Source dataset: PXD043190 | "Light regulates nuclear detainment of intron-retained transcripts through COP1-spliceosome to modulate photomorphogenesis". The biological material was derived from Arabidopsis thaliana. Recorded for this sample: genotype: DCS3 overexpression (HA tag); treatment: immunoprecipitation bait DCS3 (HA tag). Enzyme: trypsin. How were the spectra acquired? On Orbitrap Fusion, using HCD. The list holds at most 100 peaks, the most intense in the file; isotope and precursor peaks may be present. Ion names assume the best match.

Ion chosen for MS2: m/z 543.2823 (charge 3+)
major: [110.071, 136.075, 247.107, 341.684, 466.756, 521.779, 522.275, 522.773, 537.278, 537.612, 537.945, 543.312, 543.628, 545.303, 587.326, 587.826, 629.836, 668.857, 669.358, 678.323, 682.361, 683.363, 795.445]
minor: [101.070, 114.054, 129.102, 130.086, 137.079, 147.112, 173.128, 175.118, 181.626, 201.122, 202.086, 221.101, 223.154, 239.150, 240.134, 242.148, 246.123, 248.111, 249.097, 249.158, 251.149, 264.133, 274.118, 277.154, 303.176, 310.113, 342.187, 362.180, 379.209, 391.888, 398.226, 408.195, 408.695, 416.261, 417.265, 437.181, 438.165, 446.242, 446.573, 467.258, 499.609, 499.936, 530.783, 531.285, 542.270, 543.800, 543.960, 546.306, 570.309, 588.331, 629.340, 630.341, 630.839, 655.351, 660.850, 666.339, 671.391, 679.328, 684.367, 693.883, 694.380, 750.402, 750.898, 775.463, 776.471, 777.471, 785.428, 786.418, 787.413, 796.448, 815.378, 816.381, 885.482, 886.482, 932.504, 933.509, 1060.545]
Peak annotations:
mz,ion
101.070,a1
110.071,imm(H)
136.075,imm(Y)
137.079,imm(Y) isotope
175.118,y1
223.154,int. HI-CO
242.148,int. LQ
249.158,int. YL-CO
251.149,int. HI
264.133,a2
274.118,b2-H2O
277.154,int. YL
303.176,y2
341.684,y5++
342.187,y5++ isotope
379.209,int. LQH
391.888,y9+++
398.226,y6++
408.195,b6-H2O++
408.695,b6-H2O++ isotope
416.261,y3
417.265,y3 isotope
437.181,b3-H2O
438.165,b3-NH3
446.242,y10+++
446.573,y10+++ isotope
466.756,y7++
467.258,y7++ isotope
521.779,y8-H2O++
522.275,y8-NH3++
522.773,y8-NH3++ isotope
530.783,y8++
531.285,y8++ isotope
537.278,p-H2O+++
542.270,int. YLQH
545.303,y4
546.306,y4 isotope
587.326,y9++
587.826,y9++ isotope
588.331,y9++ 2nd isotope
668.857,y10++
669.358,y10++ isotope
678.323,b5-H2O
679.328,b5-H2O isotope
682.361,y5
683.363,y5 isotope
684.367,y5 2nd isotope
795.445,y6
796.448,y6 isotope
815.378,b6-H2O
816.381,b6-H2O isotope
932.504,y7
933.509,y7 isotope
Likeliest peptide: QYYLQHIHELQR, 99%
Mods: none; Molecular formula: C74H110N22O20; Calculated monoisotopic mass: 1626.8267 Da; Matched intensity: 64%; Cleavages seen: 10 of 11; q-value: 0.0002; Protein: 26S proteasome regulatory subunit 8 homolog A (RPT6A, Q9C5U3); Measured neutral mass: 1626.825 Da